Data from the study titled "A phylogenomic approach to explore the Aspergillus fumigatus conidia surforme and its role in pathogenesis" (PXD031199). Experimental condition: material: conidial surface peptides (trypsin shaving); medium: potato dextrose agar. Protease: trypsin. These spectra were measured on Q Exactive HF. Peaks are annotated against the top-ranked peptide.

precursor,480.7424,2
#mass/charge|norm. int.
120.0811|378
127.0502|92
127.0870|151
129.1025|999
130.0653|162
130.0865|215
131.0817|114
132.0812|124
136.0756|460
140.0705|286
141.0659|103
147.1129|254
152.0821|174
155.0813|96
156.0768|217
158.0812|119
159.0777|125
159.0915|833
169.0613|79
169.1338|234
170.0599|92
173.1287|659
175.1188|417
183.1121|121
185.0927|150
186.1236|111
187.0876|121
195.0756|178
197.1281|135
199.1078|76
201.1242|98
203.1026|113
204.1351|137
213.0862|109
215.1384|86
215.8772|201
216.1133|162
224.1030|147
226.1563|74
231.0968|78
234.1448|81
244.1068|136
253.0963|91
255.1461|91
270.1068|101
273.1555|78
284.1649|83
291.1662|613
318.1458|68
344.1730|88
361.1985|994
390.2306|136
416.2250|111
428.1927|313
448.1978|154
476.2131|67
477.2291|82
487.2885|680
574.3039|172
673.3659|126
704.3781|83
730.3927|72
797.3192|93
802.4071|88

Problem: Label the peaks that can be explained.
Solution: 147.1129 [y1], 204.1351 [y2], 291.1662 [y3], 390.2306 [y4], 487.2885 [y5], 673.3659 [y6], 730.3927 [y7], 416.2250 [y8 2+], 231.0968 [b2], 129.1025 [y1-H2O], 130.0865 [y1-NH3], 186.1236 [y2-H2O], 273.1555 [y3-H2O], 213.0862 [b2-H2O], 270.1068 [b3-H2O], 203.1026 [a2], 159.0915 [imm W]

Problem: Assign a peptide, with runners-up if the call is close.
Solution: ETGWPVSGK (confident)

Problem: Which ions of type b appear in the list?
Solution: b2.

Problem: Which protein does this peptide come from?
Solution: Probable glucan endo-1,3-beta-glucosidase eglC (eglC, Q4WG16, Aspergillus fumigatus), residues 239 to 247; number of other genes with the same peptide: 6.

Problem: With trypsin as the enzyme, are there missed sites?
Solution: No missed sites.

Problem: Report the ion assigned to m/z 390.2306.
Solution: Peak m/z 390.2306 -> y4: the last 4 residues (VSGK), charge 1+.